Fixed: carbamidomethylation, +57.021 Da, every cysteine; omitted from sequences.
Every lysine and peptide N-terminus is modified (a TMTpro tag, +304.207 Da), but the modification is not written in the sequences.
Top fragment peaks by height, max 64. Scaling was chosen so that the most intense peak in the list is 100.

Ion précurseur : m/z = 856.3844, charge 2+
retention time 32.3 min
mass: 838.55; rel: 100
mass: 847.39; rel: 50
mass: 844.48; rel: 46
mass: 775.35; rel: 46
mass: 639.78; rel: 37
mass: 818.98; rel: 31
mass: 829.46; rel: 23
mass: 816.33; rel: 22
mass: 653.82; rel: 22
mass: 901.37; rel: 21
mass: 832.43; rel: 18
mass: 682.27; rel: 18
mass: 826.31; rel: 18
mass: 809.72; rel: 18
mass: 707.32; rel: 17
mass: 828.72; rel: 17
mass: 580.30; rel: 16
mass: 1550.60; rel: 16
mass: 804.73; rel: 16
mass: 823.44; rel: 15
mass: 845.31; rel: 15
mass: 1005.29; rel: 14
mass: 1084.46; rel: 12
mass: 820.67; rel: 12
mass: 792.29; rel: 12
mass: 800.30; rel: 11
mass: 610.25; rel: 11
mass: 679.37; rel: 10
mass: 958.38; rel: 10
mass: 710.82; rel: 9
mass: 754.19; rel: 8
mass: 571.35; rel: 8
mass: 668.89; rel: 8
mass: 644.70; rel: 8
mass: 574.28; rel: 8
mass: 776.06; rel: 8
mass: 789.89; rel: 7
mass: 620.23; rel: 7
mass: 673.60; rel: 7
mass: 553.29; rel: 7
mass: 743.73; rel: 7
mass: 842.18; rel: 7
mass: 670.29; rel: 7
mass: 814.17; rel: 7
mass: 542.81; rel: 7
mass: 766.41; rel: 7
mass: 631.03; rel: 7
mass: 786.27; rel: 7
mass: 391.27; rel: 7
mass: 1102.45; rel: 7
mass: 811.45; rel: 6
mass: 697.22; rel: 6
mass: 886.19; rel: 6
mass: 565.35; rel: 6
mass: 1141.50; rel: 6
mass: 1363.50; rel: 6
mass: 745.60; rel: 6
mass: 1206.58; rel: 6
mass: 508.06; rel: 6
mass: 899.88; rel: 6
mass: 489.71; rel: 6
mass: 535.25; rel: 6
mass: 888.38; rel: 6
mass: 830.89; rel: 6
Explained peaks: 391.27: a(2); 553.29: y(6); 580.30: b(12)^2+; 610.25: y(7); 620.23: b(5); 653.82: b(13)^2+; 679.37: a(6); 682.27: b(14)^2+; 697.22: y(8); 707.32: b(6); 710.82: b(15)^2+; 754.19: y(9); 775.35: b(16)^2+; 811.45: y(10); 816.33: a(7); 818.98: b(17)^2+; 826.31: b(7)-H2O; 844.48: b(7); 845.31: b(7) 13C; 847.39: precursor-H2O^2+; 901.37: b(8); 958.38: b(9); 1005.29: y(12); 1084.46: b(11)-H2O; 1102.45: b(11); 1141.50: b(12)-H2O; 1206.58: y(15); 1363.50: b(14)
Candidate: GGSGGSHGGGSGFGGESG (firm, 99%)
Theoretical neutral mass: 1710.7518 Da
Error: +1.4 ppm
Matched intensity: 50%
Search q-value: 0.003
Protein's organism: Homo sapiens
Precursor neutral mass: 1710.754 Da
Termini: one end was not made by the enzyme
Stretches of unproven order: G1-S3

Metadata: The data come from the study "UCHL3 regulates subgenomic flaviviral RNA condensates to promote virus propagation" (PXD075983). The sample was prepared from Homo sapiens. The study asks which host proteins associate with Zika virus subgenomic flaviviral RNA (sfRNA) during infection. HEK293 cells expressing a BoxB-tagged sfRNA or a control RNA motif together with the BASU biotin ligase were infected with Zika virus or mock-infected, and biotinylated proteins were captured on streptavidin and quantified by isobaric-labelled LC-MS/MS. Proteolytic enzyme: trypsin. Setup: Q Exactive HF, CID. Fragment m/z values are accurate only to about 0.5.